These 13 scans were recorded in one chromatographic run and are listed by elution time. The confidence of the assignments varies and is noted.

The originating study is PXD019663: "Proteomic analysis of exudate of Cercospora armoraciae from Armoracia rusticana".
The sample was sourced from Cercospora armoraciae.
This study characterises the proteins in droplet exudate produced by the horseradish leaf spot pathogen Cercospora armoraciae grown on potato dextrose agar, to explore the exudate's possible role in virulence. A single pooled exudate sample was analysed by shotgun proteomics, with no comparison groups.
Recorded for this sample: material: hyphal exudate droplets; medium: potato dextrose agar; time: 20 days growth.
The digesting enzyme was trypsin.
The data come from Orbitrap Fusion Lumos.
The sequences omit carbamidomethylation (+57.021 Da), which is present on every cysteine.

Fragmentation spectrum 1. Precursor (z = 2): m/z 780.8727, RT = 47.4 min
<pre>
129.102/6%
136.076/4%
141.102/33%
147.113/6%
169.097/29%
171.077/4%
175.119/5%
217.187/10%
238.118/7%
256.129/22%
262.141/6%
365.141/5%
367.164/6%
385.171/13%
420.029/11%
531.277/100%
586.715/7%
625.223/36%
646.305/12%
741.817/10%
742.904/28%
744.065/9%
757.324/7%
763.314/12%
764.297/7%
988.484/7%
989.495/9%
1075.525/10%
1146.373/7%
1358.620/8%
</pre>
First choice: PASETSTIQDPTADK (0.99)
Elemental formula: C64H105N17O28
Assigned peaks: 129.10: y1-H2O | 141.10: a2 | 147.11: y1 | 169.10: b2 | 238.12: b3-H2O | 256.13: b3 | 262.14: y2 | 367.16: b4-H2O | 385.17: b4 | 531.28: y5 | 646.31: y6 | 988.48: y9 | 1075.53: y10

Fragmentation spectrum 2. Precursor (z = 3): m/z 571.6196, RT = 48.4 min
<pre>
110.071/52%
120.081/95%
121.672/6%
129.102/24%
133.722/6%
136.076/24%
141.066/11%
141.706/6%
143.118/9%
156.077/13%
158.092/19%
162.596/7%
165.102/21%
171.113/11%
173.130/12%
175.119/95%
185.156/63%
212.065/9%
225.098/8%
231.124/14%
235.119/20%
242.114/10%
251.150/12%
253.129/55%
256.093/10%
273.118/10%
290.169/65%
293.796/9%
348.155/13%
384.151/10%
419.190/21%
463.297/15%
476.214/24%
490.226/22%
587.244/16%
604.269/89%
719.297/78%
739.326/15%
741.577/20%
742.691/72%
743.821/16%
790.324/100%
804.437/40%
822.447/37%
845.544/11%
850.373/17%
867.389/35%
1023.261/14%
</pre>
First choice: LVLHSQSGVADNAEDR as its M+2 isotope (0.99)
Elemental formula: C70H115N23O27
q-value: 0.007
Assigned peaks: 110.07: imm(H) | 143.12: int. VA-CO | 158.09: y1-NH3 | 171.11: int. VA | 175.12: y1 | 225.10: int. HS | 251.15: int. LH | 273.12: y2-NH3 | 419.19: y3 | 490.23: y4 | 587.24: y5-NH3 | 604.27: y5 | 719.30: y6 | 804.44: b8-H2O | 822.45: b8

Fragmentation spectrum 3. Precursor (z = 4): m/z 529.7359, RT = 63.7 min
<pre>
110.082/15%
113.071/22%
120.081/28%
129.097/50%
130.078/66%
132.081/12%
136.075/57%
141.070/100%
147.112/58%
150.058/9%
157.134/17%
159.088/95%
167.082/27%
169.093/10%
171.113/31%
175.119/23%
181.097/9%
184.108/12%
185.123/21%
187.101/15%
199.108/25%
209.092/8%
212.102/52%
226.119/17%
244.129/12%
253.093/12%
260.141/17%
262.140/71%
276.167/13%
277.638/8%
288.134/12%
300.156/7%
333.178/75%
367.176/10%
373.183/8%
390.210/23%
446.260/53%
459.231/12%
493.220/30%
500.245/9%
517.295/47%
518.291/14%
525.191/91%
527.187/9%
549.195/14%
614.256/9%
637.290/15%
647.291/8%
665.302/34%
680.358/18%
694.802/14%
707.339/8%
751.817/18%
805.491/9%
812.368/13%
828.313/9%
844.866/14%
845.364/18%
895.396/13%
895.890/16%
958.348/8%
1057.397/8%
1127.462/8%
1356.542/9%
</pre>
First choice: unassigned

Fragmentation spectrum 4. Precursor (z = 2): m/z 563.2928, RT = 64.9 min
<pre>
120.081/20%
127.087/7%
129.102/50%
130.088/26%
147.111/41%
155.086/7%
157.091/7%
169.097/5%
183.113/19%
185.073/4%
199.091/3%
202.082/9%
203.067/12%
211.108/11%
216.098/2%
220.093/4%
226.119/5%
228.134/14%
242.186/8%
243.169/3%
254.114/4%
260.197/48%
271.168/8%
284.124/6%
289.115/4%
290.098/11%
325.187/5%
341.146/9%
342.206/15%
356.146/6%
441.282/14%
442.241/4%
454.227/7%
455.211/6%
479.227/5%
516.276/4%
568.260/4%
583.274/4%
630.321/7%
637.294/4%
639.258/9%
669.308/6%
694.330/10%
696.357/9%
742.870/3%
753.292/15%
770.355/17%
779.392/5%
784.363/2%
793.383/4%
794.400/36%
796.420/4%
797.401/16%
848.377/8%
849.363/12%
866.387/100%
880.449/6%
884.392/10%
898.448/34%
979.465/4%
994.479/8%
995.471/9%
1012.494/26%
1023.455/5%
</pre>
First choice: LNTTLEGDLK plus a sodium ion in place of a proton (+21.982 Da), site not determined (0.90)
Assigned peaks: 129.10: y1-H2O | 130.09: y1-NH3 | 147.11: y1 | 211.11: b2-NH3 | 216.10: int. NT | 228.13: b2 | 242.19: y2-H2O | 243.17: y2-NH3 | 260.20: y2 | 583.27: y5 | 694.33: b6 | 696.36: y6 | 779.39: y7-H2O | 797.40: y7 | 848.38: b8-H2O | 849.36: b8-NH3 | 866.39: b8 | 898.45: y8 | 979.47: b9 | 994.48: y9-H2O | 995.47: y9-NH3 | 1012.49: y9

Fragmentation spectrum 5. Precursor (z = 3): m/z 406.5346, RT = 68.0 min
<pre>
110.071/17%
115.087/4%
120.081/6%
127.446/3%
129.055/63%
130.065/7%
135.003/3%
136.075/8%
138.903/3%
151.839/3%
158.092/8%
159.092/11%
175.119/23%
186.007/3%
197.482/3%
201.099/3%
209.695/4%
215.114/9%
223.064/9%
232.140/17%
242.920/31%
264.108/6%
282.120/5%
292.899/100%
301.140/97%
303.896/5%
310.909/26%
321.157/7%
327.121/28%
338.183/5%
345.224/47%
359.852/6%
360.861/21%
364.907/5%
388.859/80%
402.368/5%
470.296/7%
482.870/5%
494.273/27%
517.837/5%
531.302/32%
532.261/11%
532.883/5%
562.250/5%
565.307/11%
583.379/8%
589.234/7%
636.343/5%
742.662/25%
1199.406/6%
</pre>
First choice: SGHSGYPWLGR as its M+1 isotope (0.99)
Elemental formula: C55H77N17O15
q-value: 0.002
Assigned peaks: 110.07: imm(H) | 136.08: imm(Y) | 158.09: y1-NH3 | 159.09: imm(W) | 175.12: y1 | 215.11: y2-NH3 | 232.14: y2 | 264.11: b3-H2O | 282.12: b3 | 345.22: y3 | 531.30: y4 | 589.23: b6

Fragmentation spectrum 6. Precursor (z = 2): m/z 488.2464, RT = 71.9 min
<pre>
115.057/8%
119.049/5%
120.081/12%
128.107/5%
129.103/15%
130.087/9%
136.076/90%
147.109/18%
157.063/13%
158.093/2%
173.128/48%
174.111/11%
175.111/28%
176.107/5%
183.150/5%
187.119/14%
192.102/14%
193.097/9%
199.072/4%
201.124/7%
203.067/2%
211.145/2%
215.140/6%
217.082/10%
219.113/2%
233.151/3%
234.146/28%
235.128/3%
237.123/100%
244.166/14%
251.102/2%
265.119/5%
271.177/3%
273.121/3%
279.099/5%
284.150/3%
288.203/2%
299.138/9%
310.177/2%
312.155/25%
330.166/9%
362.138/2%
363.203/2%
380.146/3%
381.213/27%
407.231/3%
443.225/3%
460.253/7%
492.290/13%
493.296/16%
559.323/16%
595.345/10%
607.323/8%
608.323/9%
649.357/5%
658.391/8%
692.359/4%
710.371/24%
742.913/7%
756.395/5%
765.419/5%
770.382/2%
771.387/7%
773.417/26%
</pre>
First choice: TYDTLFSK as its M+1 isotope (0.90)
Elemental formula: C45H67N9O15
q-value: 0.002
Assigned peaks: 120.08: imm(F) | 129.10: y1-H2O | 130.09: y1-NH3 | 136.08: imm(Y) | 199.07: int. DT-H2O | 215.14: int. TL | 217.08: int. DT | 234.15: y2 | 237.12: a2 | 251.10: int. YD-CO | 265.12: b2 | 279.10: int. YD | 312.16: int. DTL-H2O | 330.17: int. DTL | 362.14: b3-H2O | 363.20: y3-H2O | 380.15: b3 | 381.21: y3 | 595.35: y5 | 692.36: y6-H2O | 710.37: y6

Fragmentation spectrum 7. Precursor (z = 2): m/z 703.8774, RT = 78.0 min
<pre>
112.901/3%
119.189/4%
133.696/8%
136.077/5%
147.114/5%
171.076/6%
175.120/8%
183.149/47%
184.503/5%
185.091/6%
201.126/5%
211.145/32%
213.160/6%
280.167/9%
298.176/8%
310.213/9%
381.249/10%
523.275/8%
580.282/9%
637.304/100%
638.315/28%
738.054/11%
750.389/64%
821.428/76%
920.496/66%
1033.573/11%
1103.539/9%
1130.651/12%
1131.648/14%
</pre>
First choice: STSPIVAIGGYQGR as its M+1 isotope (0.99)
Elemental formula: C61H100N18O20
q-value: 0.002
Assigned peaks: 136.08: imm(Y) | 171.08: b2-H2O | 175.12: y1 | 183.15: int. PI-CO | 185.09: int. SP | 211.15: int. PI | 213.16: int. IV | 280.17: int. SPI-H2O | 298.18: int. SPI | 310.21: int. PIV | 381.25: int. PIVA | 580.28: y5 | 637.30: y6 | 750.39: y7 | 821.43: y8 | 920.50: y9 | 1033.57: y10 | 1130.65: y11 | 1131.65: y11 iso1

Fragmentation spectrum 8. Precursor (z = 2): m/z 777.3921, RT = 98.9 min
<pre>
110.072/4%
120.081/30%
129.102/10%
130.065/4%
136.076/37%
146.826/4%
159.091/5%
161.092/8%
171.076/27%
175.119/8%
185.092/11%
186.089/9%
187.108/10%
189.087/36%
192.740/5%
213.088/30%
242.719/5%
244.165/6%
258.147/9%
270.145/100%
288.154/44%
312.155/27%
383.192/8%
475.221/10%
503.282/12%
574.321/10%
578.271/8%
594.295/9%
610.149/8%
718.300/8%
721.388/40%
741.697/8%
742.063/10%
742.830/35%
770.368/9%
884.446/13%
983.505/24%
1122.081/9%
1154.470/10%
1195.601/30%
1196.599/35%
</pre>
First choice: TSVAPDVYFANLEK (0.99)
Elemental formula: C71H108N16O23
Assigned peaks: 120.08: imm(F) | 129.10: y1-H2O | 136.08: imm(Y) | 161.09: a2 | 171.08: b2-H2O | 185.09: int. PD-CO | 186.09: int. AN | 187.11: int. SV | 189.09: b2 | 213.09: int. PD | 258.15: y2-H2O | 270.15: b3-H2O | 288.15: b3 | 312.16: int. PDV | 383.19: int. VAPD | 475.22: int. PDVY | 503.28: y4 | 574.32: y5 | 721.39: y6 | 884.45: y7 | 983.51: y8 | 1195.60: y10 | 1196.60: y10 iso1

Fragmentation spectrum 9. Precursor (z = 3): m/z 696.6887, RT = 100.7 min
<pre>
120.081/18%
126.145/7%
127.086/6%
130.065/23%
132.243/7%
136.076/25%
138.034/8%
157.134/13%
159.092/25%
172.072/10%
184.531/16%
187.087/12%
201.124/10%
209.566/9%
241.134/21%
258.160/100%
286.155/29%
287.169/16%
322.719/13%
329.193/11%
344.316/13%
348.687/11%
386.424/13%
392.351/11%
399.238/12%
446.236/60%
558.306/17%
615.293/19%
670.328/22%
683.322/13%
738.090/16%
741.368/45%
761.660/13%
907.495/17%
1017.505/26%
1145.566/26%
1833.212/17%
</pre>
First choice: WVLAADSSIQYLASHPSSR (0.90)
Elemental formula: C93H142N26O29
Source protein: alpha-1,2-Mannosidase (CKM354_000196600, A0A9P3FDH0)
Assigned peaks: 136.08: imm(Y) | 159.09: imm(W) | 201.12: int. SI | 258.16: a2 | 286.16: b2 | 399.24: b3 | 446.24: y4 | 670.33: y6 | 741.37: y7 | 1017.51: y9 | 1145.57: y10

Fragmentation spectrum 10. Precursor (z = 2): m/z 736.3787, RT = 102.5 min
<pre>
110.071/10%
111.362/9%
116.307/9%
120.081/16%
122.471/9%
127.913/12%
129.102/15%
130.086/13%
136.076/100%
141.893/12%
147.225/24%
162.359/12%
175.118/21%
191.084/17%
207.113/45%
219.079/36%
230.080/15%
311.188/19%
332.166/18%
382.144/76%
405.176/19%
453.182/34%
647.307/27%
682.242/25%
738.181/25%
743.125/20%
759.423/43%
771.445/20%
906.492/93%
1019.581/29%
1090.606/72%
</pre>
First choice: AYM[Oxidation]ALFEQELIK (0.90)
Elemental formula: C68H106N14O20S
Assigned peaks: 120.08: imm(F) | 129.10: y1-H2O | 130.09: y1-NH3 | 136.08: imm(Y) | 191.08: int. M[Oxidation]A-CO | 207.11: a2 | 219.08: int. M[Oxidation]A | 332.17: int. M[Oxidation]AL | 382.14: b3 | 405.18: int. FEQ | 453.18: b4 | 759.42: y6 | 906.49: y7 | 1019.58: y8 | 1090.61: y9

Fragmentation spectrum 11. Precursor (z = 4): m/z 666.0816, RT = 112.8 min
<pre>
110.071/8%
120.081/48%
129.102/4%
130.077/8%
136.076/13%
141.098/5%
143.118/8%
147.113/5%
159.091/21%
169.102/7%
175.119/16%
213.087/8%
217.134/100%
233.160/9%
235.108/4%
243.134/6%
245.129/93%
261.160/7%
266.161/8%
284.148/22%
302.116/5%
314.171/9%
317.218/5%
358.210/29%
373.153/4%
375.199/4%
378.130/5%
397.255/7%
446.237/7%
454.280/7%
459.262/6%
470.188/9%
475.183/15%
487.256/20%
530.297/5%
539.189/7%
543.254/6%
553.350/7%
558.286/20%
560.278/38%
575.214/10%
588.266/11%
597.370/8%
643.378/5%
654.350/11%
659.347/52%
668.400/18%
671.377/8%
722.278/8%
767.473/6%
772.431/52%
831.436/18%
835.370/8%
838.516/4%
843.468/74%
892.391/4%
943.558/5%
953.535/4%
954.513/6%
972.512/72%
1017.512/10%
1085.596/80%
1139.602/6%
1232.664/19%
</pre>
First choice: GLPGM[Oxidation]ASDFLFSNPADADAVATVIHK as its M+1 isotope (0.80); or GLP[Oxidation]GMASDFLFSNPADADAVATVIHK as its M+1 isotope (0.10)
Source protein: Cellobiose dehydrogenase (CB0940_11021, A0A2G5HDD6)
Assigned peaks under the best match: 110.07: imm(H) | 120.08: imm(F) | 129.10: y1-H2O | 143.12: a2 | 147.11: y1 | 266.16: y2-H2O | 397.26: y3 | 543.25: b6 | 597.37: y5 | 654.35: y13²⁺ | 668.40: y6 | 767.47: y7 | 838.52: y8 | 892.39: b9 | 953.54: y9 | 1139.60: y11

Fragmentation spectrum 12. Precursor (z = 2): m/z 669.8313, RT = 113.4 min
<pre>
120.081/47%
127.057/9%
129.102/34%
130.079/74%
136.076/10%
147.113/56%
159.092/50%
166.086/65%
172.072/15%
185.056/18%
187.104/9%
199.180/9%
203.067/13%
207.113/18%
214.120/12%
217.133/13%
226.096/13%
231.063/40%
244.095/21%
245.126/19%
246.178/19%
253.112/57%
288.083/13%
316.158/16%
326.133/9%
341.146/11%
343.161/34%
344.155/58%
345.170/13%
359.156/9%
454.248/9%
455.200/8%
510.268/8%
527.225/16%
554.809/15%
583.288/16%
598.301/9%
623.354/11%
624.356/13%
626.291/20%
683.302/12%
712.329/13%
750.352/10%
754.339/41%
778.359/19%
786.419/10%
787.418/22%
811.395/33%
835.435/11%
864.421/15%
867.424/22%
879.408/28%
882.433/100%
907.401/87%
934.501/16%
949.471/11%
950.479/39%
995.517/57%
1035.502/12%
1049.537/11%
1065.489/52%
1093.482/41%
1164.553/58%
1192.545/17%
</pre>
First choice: DDLLAVEEWVK with a sodium ion in place of a proton (+21.982 Da) (unlocalised) (0.90)
Source protein: Glucose-methanol-choline oxidoreductase N-terminal domain-containing protein (CKM354_001161900, A0A9P3CYR5)
Assigned peaks: 129.10: y1-H2O | 147.11: y1 | 159.09: imm(W) | 203.07: a2 | 231.06: b2 | 246.18: y2 | 326.13: b3-H2O | 554.81: y9²⁺ | 712.33: y5 | 778.36: b7 | 811.40: y6 | 864.42: y7-H2O | 879.41: a8 | 882.43: y7 | 907.40: b8 | 995.52: y8 | 1065.49: a9 | 1093.48: b9 | 1164.55: a10 | 1192.55: b10

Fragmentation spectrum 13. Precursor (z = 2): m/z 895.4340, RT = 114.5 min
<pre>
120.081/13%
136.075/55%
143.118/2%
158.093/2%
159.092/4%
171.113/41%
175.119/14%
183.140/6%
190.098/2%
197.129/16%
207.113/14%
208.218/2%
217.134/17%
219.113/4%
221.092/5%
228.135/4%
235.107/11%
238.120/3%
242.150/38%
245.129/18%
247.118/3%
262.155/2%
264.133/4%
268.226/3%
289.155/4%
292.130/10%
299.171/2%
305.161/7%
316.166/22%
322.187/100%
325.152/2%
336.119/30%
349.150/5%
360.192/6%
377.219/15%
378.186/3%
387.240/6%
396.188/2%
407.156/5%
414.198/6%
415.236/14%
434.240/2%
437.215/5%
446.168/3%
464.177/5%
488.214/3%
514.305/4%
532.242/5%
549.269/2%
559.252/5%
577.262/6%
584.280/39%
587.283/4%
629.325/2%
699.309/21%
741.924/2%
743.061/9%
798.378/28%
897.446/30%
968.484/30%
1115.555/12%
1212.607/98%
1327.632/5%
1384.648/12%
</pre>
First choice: LGAYGDPFAVVDFDFR as its M+1 isotope (0.99)
Elemental formula: C85H117N19O24
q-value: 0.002
Source protein: Oxygen-dependent choline dehydrogenase (CB0940_09170, A0A2G5HH25)
Assigned peaks: 120.08: imm(F) | 136.08: imm(Y) | 143.12: a2 | 158.09: y1-NH3 | 171.11: b2 | 175.12: y1 | 207.11: int. AY-CO | 217.13: int. PF-CO | 219.11: int. FA | 221.09: int. YG | 235.11: int. AY | 242.15: b3 | 245.13: int. PF | 292.13: int. GAY | 305.16: y2-NH3 | 316.17: int. PFA | 322.19: y2 | 336.12: int. YGD | 349.15: int. GAYG | 407.16: int. AYGD | 415.24: int. PFAV | 437.22: y3 | 514.31: int. PFAVV | 549.27: a6 | 559.25: b6-H2O | 577.26: b6 | 584.28: y4 | 699.31: y5 | 798.38: y6 | 897.45: y7 | 968.48: y8 | 1115.56: y9 | 1212.61: y10 | 1327.63: y11 | 1384.65: y12